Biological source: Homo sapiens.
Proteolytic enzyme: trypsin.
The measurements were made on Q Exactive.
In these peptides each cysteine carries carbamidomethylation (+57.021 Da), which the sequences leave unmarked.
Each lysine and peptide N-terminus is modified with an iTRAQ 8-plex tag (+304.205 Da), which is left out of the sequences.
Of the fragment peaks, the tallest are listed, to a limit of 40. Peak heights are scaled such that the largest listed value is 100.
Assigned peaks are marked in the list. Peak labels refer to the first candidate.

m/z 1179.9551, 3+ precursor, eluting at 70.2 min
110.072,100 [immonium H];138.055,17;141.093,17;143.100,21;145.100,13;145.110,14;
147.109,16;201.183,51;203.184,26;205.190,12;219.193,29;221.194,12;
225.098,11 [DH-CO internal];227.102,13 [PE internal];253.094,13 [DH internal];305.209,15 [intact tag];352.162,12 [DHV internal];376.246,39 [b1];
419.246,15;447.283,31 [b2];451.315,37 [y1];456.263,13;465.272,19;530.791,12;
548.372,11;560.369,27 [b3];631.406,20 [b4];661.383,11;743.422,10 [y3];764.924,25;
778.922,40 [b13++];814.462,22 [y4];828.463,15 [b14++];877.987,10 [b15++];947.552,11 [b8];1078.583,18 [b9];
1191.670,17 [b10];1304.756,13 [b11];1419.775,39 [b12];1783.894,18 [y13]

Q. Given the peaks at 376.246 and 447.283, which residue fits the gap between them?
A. The separation is 71.037, consistent with alanine (A) at residue mass 71.037.

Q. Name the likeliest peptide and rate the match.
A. AALAGGTTMIIDHVVPEPESSLTEAYEK
Match confidence: 0.99

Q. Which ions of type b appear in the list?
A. b1, b2, b3, b4, b8, b9, b10, b11, b12, b13, b14 and b15.